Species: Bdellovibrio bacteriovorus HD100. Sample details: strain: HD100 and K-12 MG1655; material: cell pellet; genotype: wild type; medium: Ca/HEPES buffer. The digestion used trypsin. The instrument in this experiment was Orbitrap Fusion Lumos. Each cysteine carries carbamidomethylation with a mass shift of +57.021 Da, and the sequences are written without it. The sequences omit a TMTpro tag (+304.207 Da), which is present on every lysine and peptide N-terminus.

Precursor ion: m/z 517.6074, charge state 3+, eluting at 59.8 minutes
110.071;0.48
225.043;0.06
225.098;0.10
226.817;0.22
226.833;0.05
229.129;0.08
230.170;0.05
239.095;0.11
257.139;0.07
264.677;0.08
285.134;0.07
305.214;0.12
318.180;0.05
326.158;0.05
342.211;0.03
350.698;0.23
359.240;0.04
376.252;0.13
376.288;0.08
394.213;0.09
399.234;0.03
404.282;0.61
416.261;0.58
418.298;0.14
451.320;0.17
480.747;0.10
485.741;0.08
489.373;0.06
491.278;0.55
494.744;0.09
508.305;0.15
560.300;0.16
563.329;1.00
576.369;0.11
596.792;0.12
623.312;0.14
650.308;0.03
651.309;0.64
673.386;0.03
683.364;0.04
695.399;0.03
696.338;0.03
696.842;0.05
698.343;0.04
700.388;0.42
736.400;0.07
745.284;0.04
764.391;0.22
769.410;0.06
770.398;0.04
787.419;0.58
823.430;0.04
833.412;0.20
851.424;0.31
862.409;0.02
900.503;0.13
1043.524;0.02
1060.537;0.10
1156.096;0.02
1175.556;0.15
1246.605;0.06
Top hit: ADCLSHFGLAR [confident, 99%]
Modifications: only the fixed ones | Monoisotopic mass: 1549.7996 Da | Backbone bonds with an ion: 8 of 10 | Protein's organism: Bdellovibrio bacteriovorus
Matched peaks:
110.071;0.48 H immonium
225.043;0.06 unknown
225.098;0.10 internal-SH
226.817;0.22 unknown
226.833;0.05 unknown
229.129;0.08 y2-NH3
230.170;0.05 unknown
239.095;0.11 unknown
257.139;0.07 internal-HF-CO
264.677;0.08 unknown
285.134;0.07 internal-HF
305.214;0.12 whole tag
318.180;0.05 internal-FGL
326.158;0.05 unknown
342.211;0.03 y3-NH3
350.698;0.23 y6^2
359.240;0.04 y3
376.252;0.13 b1
376.288;0.08 unknown
394.213;0.09 y7^2
399.234;0.03 y4-NH3
404.282;0.61 unknown
416.261;0.58 y4
418.298;0.14 unknown
451.320;0.17 unknown
480.747;0.10 unknown
485.741;0.08 b6-H2O^2
489.373;0.06 unknown
491.278;0.55 b2
494.744;0.09 b6^2
508.305;0.15 unknown
560.300;0.16 unknown
563.329;1.00 y5
576.369;0.11 unknown
596.792;0.12 b8^2
623.312;0.14 a3
650.308;0.03 unknown
651.309;0.64 b3
673.386;0.03 unknown
683.364;0.04 y6-NH3
695.399;0.03 unknown
696.338;0.03 unknown
696.842;0.05 unknown
698.343;0.04 unknown
700.388;0.42 y6
736.400;0.07 a4
745.284;0.04 unknown
764.391;0.22 b4
769.410;0.06 y7-H2O
770.398;0.04 y7-NH3
787.419;0.58 y7
823.430;0.04 a5
833.412;0.20 b5-H2O
851.424;0.31 b5
862.409;0.02 unknown
900.503;0.13 y8
1043.524;0.02 unknown
1060.537;0.10 y9
1156.096;0.02 unknown
1175.556;0.15 y10
1246.605;0.06 unknown